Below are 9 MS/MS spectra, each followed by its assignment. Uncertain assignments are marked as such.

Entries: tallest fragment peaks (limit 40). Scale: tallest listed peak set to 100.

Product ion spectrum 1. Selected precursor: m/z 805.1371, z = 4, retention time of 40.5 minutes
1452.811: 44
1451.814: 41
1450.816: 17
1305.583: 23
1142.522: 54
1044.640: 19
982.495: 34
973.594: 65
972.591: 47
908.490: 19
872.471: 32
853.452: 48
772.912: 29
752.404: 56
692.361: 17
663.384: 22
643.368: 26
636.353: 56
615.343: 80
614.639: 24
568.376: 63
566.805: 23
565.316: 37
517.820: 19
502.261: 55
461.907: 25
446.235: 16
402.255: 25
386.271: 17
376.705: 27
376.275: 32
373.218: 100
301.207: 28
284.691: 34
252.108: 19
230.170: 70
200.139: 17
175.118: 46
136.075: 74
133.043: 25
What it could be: {"(+229.16)-RLS(+79.97)PQLQHNITEDAYC(+57.02)ETHLEPTR": 0.98}
Explained peaks: 133.04 -> immonium C(cam), 136.08 -> immonium Y, 175.12 -> y(1), 230.17 -> whole tag, 252.11 -> internal HN, 284.69 -> b(3)-H3PO4 2+, 373.22 -> y(3), 376.71 -> y(6) 2+, 386.27 -> b(1), 446.24 -> b(5) 2+, 461.91 -> b(9) 3+, 502.26 -> y(4), 517.82 -> b(7)-H3PO4 2+, 566.81 -> b(7) 2+, 568.38 -> b(3)-H3PO4, 614.64 -> b(13) 3+, 615.34 -> y(5), 643.37 -> b(9)-H3PO4 2+, 692.36 -> b(9) 2+, 752.40 -> y(6), 853.45 -> y(7), 872.47 -> b(13)-H3PO4 2+, 982.50 -> y(8), 1142.52 -> y(9), 1305.58 -> y(10)

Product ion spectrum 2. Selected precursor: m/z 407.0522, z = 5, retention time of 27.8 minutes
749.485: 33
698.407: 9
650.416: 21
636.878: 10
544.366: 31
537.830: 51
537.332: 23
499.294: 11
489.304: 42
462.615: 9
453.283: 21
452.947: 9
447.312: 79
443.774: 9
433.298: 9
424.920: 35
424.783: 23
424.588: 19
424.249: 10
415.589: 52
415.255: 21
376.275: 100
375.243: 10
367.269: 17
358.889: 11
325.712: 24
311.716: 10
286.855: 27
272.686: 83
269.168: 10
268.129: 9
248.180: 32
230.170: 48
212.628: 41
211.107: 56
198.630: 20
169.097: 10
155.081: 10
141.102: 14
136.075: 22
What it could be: {"(+229.16)-H(+57.02)LLVHAPEDK(+229.16)K(+229.16)": 0.90}
Explained peaks: 212.63 -> b(1) 2+, 230.17 -> whole tag, 269.17 -> b(2) 2+, 325.71 -> b(3) 2+, 358.89 -> y(5) 3+, 367.27 -> y(2) 2+, 375.24 -> b(4) 2+, 376.28 -> y(1), 424.25 -> b(1), 424.78 -> y(3) 2+, 443.77 -> b(5) 2+, 489.30 -> y(4) 2+, 537.33 -> b(2), 537.83 -> y(5) 2+, 650.42 -> b(3), 749.49 -> b(4)

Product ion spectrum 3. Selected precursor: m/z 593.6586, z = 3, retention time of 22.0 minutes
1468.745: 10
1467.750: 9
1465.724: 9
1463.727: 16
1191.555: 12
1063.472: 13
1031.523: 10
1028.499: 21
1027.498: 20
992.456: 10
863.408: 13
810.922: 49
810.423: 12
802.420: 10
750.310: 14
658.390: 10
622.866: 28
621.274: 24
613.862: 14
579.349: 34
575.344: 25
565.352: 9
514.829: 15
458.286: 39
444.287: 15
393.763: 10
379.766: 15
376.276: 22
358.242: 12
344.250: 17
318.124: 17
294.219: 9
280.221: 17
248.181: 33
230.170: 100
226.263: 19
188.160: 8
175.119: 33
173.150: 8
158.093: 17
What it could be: {"(+229.16)-K(+229.16)QAELESAQC(+57.02)R via the M+1 peak": 0.99}
Explained peaks: 158.09 -> y(1)-NH3, 175.12 -> y(1), 230.17 -> whole tag, 294.22 -> b(1) 2+, 318.12 -> y(2)-NH3, 358.24 -> b(2) 2+, 393.76 -> b(3) 2+, 458.29 -> b(4) 2+, 514.83 -> b(5) 2+, 579.35 -> b(6) 2+, 613.86 -> b(7)-H2O 2+, 621.27 -> y(5), 622.87 -> b(7) 2+, 658.39 -> b(8) 2+, 750.31 -> y(6), 802.42 -> b(10) 2+, 863.41 -> y(7), 992.46 -> y(8), 1063.47 -> y(9), 1191.56 -> y(10)

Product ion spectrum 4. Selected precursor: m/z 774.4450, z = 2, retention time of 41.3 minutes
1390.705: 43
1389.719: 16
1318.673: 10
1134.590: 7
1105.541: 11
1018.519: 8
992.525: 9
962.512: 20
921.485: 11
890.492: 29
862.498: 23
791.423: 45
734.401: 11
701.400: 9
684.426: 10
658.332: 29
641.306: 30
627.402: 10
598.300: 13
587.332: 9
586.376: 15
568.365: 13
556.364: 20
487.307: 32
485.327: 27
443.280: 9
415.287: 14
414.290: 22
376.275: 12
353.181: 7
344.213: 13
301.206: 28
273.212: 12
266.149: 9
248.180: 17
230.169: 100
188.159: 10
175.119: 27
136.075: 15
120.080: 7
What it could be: {"(+229.16)-ALAAAGYDVE(-18.01)K(+229.16)": 0.90}
Explained peaks: 136.08 -> immonium Y, 230.17 -> whole tag, 273.21 -> a(1), 301.21 -> b(1), 376.28 -> y(1), 414.29 -> b(2), 485.33 -> b(3), 487.31 -> y(2), 556.36 -> b(4), 568.37 -> y(3)-H2O, 586.38 -> y(3), 627.40 -> b(5), 684.43 -> b(6), 701.40 -> y(4), 921.49 -> y(6), 962.51 -> b(8), 992.53 -> y(7), 1134.59 -> y(9)

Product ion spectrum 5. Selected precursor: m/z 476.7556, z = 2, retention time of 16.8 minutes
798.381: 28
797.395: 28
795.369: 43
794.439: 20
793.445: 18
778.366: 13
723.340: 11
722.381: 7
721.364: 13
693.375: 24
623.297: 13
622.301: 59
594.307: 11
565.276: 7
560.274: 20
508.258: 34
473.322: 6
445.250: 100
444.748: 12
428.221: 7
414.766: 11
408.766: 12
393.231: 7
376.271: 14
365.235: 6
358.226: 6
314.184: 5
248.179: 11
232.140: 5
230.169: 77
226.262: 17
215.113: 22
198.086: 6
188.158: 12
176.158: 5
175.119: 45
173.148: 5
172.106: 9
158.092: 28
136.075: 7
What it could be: {"(+229.16)-YN(+0.98)GGVGR": 0.99}
Explained peaks: 136.08 -> immonium Y, 158.09 -> y(1)-NH3, 175.12 -> y(1), 215.11 -> y(2)-NH3, 230.17 -> whole tag, 232.14 -> y(2), 314.18 -> y(3)-NH3, 365.24 -> a(1), 393.23 -> b(1), 428.22 -> y(5)-NH3, 445.25 -> y(5), 508.26 -> b(2), 560.27 -> y(6), 565.28 -> b(3), 594.31 -> a(4), 622.30 -> b(4), 693.38 -> a(5), 721.36 -> b(5)

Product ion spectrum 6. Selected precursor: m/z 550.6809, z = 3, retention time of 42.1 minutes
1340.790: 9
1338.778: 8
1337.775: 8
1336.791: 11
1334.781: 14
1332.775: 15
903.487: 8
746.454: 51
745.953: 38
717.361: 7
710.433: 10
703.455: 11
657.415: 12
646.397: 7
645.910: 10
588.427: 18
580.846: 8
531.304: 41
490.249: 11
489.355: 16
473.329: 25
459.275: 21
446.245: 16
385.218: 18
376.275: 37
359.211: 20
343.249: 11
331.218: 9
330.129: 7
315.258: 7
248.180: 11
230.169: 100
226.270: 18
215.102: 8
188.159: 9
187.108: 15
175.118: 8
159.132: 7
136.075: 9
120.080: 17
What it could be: {"(+229.16)-EMVK(+229.16)DVLK(+229.16) via the M+1 peak": 0.99}
Explained peaks: 230.17 -> whole tag, 331.22 -> a(1), 359.21 -> b(1), 376.28 -> y(1), 489.36 -> y(2), 490.25 -> b(2), 531.30 -> b(5) 2+, 580.85 -> b(6) 2+, 588.43 -> y(3), 645.91 -> y(7) 2+, 703.46 -> y(4)

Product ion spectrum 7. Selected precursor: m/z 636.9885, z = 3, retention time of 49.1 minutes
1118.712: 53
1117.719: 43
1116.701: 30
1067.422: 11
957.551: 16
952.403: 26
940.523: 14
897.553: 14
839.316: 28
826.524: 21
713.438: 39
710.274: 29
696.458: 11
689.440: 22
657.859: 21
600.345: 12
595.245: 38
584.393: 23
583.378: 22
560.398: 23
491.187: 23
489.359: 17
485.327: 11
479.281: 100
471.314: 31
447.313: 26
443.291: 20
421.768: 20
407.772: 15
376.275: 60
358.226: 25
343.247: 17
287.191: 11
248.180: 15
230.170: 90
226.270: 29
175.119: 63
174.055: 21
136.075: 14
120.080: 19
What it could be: {"(+229.16)-RLTLEDLEDSW(+31.99)DR": 0.85, "other": 0.15}
Explained peaks: 175.12 -> y(1), 230.17 -> whole tag, 421.77 -> b(5) 2+, 479.28 -> b(6) 2+, 491.19 -> y(3)-NH3, 583.38 -> b(3)-NH3, 595.25 -> y(4), 600.35 -> b(8) 2+, 657.86 -> b(9) 2+, 696.46 -> b(4)-NH3, 710.27 -> y(5), 839.32 -> y(6), 940.52 -> b(6)-NH3, 952.40 -> y(7), 957.55 -> b(6), 1067.42 -> y(8)

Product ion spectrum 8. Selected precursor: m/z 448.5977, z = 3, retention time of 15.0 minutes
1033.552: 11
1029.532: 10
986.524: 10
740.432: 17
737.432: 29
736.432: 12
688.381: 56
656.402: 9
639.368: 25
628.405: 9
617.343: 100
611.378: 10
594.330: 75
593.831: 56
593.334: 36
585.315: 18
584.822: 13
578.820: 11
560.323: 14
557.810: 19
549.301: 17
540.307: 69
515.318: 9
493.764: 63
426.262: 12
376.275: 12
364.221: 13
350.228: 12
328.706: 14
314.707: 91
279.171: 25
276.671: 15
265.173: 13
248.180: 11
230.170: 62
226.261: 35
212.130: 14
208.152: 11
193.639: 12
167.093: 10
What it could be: {"(+229.16)-RGNVAGDS(-18.01)K(+229.16)": 0.60, "(+229.16)-RGNVAGD(-18.01)SK(+229.16)": 0.30}
The fragments leave the site open.
Explained peaks for the first candidate: 193.64 -> b(1) 2+, 230.17 -> whole tag, 279.17 -> b(3) 2+, 328.71 -> b(4) 2+, 364.22 -> b(5) 2+, 376.28 -> y(1), 426.26 -> b(2)-NH3, 540.31 -> b(3)-NH3, 560.32 -> y(3), 617.34 -> y(4), 628.41 -> a(4), 656.40 -> b(4), 688.38 -> y(5)

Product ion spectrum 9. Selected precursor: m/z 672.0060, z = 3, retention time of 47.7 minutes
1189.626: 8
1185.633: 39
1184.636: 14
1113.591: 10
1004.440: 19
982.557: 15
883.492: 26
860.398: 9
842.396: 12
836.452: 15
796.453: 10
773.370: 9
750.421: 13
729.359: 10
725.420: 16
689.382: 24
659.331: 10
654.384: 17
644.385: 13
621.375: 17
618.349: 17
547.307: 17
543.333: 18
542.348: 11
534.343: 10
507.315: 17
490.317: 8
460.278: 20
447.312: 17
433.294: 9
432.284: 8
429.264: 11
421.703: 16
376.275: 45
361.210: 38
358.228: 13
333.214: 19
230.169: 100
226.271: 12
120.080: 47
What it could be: {"(+229.16)-QWN(+0.98)NC(+57.02)AFLESSAK(+229.16)": 0.95}
Explained peaks: 120.08 -> immonium F, 230.17 -> whole tag, 358.23 -> b(1), 376.28 -> y(1), 447.31 -> y(2), 534.34 -> y(3), 621.38 -> y(4), 659.33 -> b(3), 750.42 -> y(5), 773.37 -> b(4), 1004.44 -> b(6)

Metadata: Sample organism: Homo sapiens. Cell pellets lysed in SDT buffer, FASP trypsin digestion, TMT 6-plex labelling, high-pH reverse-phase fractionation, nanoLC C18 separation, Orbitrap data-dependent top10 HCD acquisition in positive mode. Sample details: strain: SaOS-2; material: osteosarcoma cells; tmt mix: MST4 overexpression and empty vector control, three replicates each. The protease used was trypsin. Spectra were acquired by HCD fragmentation; the instrument was Orbitrap Fusion.